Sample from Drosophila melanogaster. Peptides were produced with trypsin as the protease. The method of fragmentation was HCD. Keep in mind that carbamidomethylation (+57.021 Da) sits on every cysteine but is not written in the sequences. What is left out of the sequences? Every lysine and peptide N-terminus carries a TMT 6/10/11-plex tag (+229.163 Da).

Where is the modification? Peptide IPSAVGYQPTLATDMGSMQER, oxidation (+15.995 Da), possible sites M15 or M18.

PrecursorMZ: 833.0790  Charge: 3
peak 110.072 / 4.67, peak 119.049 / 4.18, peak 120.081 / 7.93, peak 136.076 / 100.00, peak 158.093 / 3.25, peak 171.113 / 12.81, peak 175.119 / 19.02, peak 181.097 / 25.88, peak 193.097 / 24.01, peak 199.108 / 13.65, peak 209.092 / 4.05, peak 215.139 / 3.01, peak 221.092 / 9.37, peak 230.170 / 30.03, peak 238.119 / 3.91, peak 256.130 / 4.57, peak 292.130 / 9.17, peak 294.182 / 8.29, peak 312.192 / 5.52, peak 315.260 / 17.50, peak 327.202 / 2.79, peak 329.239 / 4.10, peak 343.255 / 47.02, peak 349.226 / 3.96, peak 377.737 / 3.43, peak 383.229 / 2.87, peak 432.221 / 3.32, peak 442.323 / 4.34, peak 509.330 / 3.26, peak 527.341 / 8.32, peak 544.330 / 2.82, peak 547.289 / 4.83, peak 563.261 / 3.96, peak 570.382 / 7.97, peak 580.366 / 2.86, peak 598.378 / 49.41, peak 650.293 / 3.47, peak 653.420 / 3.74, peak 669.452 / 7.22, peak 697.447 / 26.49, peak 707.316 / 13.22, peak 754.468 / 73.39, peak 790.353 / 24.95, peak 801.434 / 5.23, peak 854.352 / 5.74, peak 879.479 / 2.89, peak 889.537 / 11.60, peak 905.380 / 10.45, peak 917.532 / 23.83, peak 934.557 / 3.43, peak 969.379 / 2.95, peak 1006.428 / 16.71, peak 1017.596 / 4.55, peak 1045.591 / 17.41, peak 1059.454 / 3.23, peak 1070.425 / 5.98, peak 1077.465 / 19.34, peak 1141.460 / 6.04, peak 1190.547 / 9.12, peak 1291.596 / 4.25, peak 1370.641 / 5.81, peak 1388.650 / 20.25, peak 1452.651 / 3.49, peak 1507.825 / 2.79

Assigned site M15: IPSAVGYQPTLATDM[+15.9949]GSMQER. ion(s): y4 at 563.261, y5 at 650.293 and y6 at 707.316 | fits: M15 | does not fit: M18.

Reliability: 99%
Labelled peaks:
136.076	imm(Y)
158.093	y1-NH3
171.113	int. AV
175.119	y1
181.097	int. PT-H2O
193.097	int. GY-CO
199.108	int. PT
215.139	int. TL
221.092	int. GY
230.170	cleaved tag
238.119	int. PSA-H2O
256.130	int. PSA
292.130	int. YQ
294.182	int. PTL-H2O
312.192	int. PTL
315.260	a1
343.255	b1
383.229	int. PTLA
432.221	y3
509.330	b3-H2O
527.341	b3
563.261	y4
570.382	a4
580.366	b4-H2O
598.378	b4
650.293	y5
669.452	a5
697.447	b5
707.316	y6
754.468	b6
790.353	y7-CH4SO
854.352	y7
889.537	a7
905.380	y8-CH4SO
917.532	b7
969.379	y8
1006.428	y9-CH4SO
1017.596	a8
1045.591	b8
1070.425	y9
1077.465	y10-CH4SO
1141.460	y10
1190.547	y11-CH4SO
1291.596	y12-CH4SO
1388.650	y13-CH4SO
1452.651	y13